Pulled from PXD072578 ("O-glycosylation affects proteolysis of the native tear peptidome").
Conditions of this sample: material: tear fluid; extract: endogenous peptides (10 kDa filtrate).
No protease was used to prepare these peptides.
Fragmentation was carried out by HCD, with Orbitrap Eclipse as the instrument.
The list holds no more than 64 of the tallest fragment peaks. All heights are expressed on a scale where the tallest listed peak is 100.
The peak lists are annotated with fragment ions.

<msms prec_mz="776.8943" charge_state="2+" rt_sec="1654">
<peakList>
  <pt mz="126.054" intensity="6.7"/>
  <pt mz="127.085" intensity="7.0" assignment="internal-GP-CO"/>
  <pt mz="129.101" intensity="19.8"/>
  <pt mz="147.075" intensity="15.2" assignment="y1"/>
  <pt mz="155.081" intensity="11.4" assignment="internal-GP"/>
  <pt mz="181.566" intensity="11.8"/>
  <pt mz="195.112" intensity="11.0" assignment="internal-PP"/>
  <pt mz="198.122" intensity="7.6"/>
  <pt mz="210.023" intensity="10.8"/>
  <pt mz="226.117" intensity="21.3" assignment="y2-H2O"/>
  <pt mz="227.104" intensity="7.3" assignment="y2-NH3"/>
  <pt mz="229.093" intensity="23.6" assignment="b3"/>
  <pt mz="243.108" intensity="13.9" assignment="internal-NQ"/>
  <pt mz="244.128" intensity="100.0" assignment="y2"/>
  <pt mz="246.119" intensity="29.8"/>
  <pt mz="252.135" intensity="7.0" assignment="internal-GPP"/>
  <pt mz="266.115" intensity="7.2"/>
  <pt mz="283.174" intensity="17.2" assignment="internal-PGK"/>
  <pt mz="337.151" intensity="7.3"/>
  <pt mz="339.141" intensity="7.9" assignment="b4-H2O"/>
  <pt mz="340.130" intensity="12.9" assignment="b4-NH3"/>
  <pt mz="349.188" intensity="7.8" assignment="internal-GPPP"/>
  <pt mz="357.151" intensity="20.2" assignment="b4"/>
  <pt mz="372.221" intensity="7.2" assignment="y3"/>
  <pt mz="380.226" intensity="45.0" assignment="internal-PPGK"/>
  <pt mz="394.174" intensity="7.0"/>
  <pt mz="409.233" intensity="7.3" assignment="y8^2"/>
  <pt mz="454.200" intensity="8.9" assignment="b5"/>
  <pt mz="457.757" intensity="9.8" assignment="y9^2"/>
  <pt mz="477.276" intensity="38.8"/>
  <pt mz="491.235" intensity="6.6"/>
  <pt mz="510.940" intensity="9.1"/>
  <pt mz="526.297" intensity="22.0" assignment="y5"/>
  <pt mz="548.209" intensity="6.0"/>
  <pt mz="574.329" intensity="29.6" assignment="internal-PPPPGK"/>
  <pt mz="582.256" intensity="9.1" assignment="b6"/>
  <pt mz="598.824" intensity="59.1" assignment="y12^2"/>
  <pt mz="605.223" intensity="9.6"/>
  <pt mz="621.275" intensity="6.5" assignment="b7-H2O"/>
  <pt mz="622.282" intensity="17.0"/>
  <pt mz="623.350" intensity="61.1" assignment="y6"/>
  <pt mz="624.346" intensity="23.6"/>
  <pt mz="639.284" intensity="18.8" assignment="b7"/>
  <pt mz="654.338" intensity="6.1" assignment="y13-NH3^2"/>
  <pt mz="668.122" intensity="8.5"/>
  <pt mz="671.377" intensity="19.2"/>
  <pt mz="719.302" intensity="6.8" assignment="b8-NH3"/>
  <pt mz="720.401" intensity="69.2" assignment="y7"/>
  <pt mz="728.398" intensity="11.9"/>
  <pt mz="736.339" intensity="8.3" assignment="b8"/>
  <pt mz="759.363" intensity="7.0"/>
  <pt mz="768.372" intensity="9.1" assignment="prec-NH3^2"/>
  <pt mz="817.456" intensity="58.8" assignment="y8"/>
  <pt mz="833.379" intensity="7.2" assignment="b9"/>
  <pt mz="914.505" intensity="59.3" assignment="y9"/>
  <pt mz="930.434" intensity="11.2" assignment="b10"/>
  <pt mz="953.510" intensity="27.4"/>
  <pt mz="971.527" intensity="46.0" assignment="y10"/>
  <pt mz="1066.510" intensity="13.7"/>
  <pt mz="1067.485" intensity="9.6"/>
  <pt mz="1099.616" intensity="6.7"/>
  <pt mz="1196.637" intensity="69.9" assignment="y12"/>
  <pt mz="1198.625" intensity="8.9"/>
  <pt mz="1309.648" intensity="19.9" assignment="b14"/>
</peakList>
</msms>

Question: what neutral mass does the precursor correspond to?
The m/z less the proton mass (1.00728), all multiplied by 2, is 1551.774 Da.

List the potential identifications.
GGNQPQGPPPPPGKPQ (99%)

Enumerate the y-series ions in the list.
y1, y2, y3, y5, y6, y7, y8, y9, y10 and y12.